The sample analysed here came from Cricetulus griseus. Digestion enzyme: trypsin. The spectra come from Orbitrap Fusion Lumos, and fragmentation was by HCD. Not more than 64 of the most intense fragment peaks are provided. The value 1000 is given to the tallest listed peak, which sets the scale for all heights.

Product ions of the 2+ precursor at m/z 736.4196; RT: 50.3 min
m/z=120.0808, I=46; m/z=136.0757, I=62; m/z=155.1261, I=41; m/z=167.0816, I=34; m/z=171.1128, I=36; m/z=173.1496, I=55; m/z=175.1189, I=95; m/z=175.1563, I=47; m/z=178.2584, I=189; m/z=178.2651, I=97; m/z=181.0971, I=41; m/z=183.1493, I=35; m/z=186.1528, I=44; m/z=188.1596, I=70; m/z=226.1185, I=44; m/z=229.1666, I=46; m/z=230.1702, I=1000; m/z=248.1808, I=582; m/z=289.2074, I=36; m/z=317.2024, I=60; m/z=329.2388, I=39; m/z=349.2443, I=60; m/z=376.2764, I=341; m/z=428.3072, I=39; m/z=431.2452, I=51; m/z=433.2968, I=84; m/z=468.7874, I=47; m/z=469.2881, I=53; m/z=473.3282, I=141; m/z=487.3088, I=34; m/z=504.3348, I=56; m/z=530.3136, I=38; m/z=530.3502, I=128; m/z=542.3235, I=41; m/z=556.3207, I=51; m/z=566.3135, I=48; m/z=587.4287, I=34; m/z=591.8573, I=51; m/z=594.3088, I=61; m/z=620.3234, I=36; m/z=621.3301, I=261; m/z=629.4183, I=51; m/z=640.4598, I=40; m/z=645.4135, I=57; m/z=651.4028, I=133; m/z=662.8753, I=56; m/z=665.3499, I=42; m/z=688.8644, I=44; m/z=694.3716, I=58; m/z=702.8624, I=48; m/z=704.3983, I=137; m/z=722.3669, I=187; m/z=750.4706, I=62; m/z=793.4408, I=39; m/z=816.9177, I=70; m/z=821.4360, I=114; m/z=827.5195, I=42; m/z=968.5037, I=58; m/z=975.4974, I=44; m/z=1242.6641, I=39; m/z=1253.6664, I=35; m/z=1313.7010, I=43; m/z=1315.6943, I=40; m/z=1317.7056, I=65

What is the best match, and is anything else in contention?
[+229.1629]-SNYQVFQK[+229.1629] - 99%

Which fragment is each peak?
cleaved tag	230.1702
y1	376.2764
b4	722.3669
y3	651.4028
b5	821.4360
y4	750.4706
imm. Y	136.0757
b3	594.3088
b1	317.2024
a4	694.3716
b6	968.5037
y2	504.3348
b2	431.2452
a3	566.3135
imm. F	120.0808
a5	793.4408
a1	289.2074
y2-NH3	487.3088

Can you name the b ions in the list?
b1, b2, b3, b4, b5 and b6.

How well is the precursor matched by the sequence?
The calculated m/z equals 736.4191; accordingly, the error equals +0.7 ppm.

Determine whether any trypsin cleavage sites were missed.
None.